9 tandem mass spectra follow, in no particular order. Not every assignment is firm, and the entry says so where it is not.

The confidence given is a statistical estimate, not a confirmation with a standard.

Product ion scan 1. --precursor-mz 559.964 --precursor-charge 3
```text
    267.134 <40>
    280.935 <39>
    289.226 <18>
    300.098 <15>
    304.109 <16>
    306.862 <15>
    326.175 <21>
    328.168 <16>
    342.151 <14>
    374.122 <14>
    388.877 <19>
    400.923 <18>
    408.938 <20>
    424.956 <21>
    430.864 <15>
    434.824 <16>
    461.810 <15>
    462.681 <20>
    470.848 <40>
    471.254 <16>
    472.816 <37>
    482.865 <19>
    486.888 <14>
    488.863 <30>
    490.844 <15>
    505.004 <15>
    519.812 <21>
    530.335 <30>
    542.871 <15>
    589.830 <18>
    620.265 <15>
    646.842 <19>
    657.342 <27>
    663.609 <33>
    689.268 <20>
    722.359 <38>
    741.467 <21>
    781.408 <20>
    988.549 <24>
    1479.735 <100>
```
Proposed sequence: no peptide assigned

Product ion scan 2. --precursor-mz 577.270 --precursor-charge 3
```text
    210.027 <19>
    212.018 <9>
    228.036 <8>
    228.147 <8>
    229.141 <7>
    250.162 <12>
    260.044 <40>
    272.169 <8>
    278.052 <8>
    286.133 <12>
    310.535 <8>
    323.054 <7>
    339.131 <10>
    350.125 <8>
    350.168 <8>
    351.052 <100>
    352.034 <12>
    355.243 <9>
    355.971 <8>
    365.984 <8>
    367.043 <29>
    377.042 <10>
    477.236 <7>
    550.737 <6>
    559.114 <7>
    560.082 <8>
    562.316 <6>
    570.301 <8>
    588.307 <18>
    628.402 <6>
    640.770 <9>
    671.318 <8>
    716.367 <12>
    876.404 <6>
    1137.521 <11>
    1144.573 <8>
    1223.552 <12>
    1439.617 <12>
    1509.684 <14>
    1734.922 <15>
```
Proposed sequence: no peptide assigned

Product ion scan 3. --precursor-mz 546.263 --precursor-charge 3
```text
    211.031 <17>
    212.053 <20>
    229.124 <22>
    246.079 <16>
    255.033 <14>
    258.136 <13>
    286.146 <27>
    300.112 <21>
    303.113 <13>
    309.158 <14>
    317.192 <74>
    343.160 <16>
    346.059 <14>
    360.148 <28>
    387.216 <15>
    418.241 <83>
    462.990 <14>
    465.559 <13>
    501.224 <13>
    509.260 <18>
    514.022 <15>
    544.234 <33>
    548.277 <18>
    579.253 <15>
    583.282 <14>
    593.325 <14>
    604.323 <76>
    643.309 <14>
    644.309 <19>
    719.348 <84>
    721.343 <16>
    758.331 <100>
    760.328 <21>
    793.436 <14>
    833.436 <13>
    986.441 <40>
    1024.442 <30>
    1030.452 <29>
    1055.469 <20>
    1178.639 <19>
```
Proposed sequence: M(+15.99)GFEVSVSSFFLDR - 50% / LRDHYQRNM(+15.99)GSDK selected as M+1 - 5%
Fragment assignments, taking the likeliest candidate: no assignments

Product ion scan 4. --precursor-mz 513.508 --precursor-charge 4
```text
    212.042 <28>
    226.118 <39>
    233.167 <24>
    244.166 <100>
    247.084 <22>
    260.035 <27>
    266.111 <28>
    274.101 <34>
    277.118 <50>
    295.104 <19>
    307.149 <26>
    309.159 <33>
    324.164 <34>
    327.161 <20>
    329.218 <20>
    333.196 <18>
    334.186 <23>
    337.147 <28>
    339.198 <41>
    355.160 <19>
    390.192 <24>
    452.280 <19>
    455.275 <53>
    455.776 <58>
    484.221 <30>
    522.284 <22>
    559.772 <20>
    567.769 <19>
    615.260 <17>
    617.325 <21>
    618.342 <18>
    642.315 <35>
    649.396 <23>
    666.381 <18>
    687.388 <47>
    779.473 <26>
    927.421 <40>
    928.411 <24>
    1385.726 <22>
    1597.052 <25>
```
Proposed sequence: not identified

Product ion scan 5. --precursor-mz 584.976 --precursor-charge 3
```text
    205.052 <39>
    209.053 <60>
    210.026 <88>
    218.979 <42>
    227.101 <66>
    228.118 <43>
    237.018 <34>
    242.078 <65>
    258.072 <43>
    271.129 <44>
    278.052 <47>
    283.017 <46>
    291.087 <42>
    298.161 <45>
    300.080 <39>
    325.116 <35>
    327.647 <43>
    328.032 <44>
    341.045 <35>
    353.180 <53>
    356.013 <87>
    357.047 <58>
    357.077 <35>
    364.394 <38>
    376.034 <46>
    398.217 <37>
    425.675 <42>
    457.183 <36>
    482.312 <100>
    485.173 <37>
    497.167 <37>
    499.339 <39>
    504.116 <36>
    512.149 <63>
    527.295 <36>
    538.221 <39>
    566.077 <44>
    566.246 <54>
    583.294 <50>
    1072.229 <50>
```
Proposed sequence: unidentified

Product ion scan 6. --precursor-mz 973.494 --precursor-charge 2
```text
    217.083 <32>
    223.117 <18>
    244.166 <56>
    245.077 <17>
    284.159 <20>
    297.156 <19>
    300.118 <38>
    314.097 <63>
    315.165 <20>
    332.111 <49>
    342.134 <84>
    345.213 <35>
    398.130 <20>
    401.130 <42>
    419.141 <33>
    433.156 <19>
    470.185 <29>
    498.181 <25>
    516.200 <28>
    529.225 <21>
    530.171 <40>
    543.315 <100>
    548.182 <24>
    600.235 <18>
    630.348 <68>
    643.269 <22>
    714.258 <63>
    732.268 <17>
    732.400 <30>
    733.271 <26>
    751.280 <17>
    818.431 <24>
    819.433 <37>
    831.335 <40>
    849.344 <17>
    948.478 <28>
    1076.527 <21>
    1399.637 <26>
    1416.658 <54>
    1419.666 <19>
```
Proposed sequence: no peptide assigned

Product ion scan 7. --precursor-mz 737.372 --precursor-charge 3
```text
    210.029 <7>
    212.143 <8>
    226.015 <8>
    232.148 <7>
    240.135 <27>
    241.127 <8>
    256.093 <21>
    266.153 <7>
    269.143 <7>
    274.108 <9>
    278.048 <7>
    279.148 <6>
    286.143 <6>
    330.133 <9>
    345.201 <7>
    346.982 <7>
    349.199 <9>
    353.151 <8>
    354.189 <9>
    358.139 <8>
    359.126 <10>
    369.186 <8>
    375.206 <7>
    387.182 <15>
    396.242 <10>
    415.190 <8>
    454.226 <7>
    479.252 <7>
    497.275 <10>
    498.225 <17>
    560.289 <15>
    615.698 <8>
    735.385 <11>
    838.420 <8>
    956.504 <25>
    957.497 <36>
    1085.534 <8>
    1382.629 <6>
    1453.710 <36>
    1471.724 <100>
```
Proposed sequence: none found

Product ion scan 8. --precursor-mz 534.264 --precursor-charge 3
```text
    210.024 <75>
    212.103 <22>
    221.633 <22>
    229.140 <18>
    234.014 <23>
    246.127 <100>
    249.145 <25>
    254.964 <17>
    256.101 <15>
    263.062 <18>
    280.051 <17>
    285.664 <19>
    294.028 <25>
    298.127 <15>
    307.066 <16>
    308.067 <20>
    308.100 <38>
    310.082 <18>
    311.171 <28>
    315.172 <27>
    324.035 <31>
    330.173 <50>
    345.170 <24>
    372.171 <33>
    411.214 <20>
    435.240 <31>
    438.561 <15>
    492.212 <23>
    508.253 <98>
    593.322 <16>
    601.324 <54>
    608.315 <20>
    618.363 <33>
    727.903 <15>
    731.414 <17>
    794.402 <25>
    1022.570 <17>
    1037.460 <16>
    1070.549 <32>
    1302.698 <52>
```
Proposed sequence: LFNTDHGVPASSPMK - 45%
Fragment assignments: no assignments

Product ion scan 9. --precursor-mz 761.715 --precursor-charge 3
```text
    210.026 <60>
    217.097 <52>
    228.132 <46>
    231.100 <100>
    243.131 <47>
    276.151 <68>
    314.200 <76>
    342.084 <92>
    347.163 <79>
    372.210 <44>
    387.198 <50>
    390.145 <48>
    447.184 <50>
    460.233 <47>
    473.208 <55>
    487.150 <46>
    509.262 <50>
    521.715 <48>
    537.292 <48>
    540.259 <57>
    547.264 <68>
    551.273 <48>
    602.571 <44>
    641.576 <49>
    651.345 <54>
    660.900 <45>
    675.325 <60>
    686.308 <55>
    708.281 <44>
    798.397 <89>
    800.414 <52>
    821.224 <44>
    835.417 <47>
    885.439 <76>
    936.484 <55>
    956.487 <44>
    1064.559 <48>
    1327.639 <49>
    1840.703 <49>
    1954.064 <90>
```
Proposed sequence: TVLSETFGVTEYASFFESLR - 80%
Fragment assignments: 651.345 -> y5 | 885.439 -> y7 +SF | 956.487 -> y8 +A | 675.325 -> y11(2+) +TEY | 835.417 -> b8 | 1327.639 -> b12 | 551.273 -> y9-18(2+)

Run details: The specimen is from Saccharomyces cerevisiae. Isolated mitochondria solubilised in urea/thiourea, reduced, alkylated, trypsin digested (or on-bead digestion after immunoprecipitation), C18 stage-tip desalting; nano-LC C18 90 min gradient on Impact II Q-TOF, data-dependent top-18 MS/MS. The digestion used trypsin. Source instrument: impact II. Peaks come from MaxQuant's processed lists, in which most multiply charged fragments are given as 1+.